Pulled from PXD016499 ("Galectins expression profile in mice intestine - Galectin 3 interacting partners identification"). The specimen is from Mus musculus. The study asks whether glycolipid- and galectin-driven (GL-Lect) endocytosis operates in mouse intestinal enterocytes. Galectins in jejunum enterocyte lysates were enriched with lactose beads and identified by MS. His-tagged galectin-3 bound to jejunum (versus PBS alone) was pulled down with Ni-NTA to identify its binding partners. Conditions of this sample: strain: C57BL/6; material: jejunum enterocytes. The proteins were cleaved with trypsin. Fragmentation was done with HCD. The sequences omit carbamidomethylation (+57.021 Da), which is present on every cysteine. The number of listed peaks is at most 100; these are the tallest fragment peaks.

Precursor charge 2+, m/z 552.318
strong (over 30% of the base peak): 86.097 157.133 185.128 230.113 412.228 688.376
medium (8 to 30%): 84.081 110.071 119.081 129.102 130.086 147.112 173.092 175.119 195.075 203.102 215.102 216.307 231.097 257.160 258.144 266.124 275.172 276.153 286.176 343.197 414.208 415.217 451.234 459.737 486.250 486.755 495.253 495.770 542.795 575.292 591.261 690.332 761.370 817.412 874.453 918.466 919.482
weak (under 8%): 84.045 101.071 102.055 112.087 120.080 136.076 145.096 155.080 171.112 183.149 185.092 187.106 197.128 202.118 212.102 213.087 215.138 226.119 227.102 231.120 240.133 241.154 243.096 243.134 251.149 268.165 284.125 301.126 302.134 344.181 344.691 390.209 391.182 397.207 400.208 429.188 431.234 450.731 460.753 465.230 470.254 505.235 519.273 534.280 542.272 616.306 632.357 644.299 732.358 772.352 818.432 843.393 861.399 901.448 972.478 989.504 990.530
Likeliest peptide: LATSVLKDEK (prob. 99%)
Elemental formula: C48H86N12O17; Bonds covered: 8 of 9; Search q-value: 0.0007; Protein: RNA polymerase-associated protein CTR9 homolog (Ctr9, Q62018); Protein's organism: Mus musculus; Measured neutral mass: 1102.621 Da
Peak assignments:
147.112 → y1
276.153 → y2
391.182 → y3
519.273 → y4
632.357 → y5
990.530 → y9
495.770 → y9++
185.128 → b2
286.176 → b3
129.102 → y1-H2O
130.086 → y1-NH3
258.144 → y2-H2O
268.165 → b3-H2O
470.254 → b9-H2O++
157.133 → a2
486.250 → internal-LKDE
84.045 → E-H2O immonium
84.081 → K-NH3 immonium
86.097 → L/I immonium
102.055 → E immonium
Probably co-isolated: LATELYHQK [z=2] - y2 275.172, y3 412.228, b4 415.217, y4 575.292, y5 688.376, y6 817.412, y7 918.466, y8 989.504